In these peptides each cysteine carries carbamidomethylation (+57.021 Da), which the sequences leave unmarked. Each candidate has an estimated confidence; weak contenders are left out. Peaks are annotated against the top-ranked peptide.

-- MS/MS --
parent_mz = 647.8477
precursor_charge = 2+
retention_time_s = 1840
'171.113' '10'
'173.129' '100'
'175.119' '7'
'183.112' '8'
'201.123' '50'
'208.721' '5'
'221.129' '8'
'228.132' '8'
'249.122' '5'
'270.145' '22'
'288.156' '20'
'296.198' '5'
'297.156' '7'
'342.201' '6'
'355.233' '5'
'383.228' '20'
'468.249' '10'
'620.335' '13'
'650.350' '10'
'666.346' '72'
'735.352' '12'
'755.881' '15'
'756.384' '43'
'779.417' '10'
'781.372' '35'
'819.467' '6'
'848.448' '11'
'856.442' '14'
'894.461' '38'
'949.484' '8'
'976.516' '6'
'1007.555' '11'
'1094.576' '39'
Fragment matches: y(4) (468.249), y(6) (666.346), y(7) (781.372), y(8) (894.461), y(9) (1007.555), y(10) (1094.576), b(2) (201.123), b(3) (288.156), b(2)-H2O (183.112), b(3)-H2O (270.145), b(4)-H2O (383.228), a(2) (173.129), LLD internal (342.201)
Possible sequences: {"SLSLLDPTYASK": "99%"}
Mods: none
Calculated mass: 1293.6816 Da
Mass error: -0.6 ppm
Intensity explained: 67%
Observed mass: 1293.681 Da

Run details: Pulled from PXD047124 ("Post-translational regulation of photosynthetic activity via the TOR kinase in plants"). The sample was prepared from Nicotiana benthamiana. Sample details: material: leaf; treatment: biotin labelling; extract: streptavidin enrichment of biotinylated proteins. Digestion: trypsin. Mass spectrometer Q Exactive, fragmentation HCD.